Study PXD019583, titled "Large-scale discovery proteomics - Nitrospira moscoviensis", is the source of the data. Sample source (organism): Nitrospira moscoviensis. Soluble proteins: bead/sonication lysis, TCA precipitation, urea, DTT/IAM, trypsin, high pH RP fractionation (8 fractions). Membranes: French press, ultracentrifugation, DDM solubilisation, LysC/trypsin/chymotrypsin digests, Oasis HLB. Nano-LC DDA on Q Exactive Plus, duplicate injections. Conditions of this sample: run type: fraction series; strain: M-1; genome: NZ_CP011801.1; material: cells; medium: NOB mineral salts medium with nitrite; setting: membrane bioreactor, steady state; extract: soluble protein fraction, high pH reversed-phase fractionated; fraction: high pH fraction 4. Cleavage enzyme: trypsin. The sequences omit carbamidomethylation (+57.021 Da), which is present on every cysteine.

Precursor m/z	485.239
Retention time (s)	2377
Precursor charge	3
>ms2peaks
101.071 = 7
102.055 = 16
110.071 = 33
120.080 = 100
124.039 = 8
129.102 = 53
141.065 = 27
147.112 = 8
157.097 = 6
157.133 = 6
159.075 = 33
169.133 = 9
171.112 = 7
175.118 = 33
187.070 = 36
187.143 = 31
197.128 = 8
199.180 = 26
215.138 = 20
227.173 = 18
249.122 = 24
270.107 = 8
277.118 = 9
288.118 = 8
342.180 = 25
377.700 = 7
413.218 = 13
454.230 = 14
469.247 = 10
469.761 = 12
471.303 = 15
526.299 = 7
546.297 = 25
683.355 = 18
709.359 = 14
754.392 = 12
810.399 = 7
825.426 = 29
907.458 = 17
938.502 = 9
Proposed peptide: FEGVNPTGSFKDR
ID confidence: probable, 90%
PTMs: none
Elemental formula: C64H96N18O21
Calculated mass: 1452.6997 Da
Explained intensity: 30%
Bonds covered: 5 of 12
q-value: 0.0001
Source protein: Threonine synthase (thrC, A0A0K2GIS5)
Position in protein: 53-65
Protein's organism: Nitrospira moscoviensis
Residues whose order the peaks leave open: F1-E2, G3-N5, G8-D12
Fragment ions: y1 = 175.118; y6 = 709.359; y7 = 810.399; y8 = 907.458; y8²⁺ = 454.230; b2 = 277.118; a2 = 249.122; E immonium = 102.055; F immonium = 120.080
Probable co-eluting peptide: GETILIAAHGNSLR/3 at m/z 484.60, with b2 = 187.070; b3 = 288.118; y5 = 546.297; y6 = 683.355; y7 = 754.392; y8 = 825.426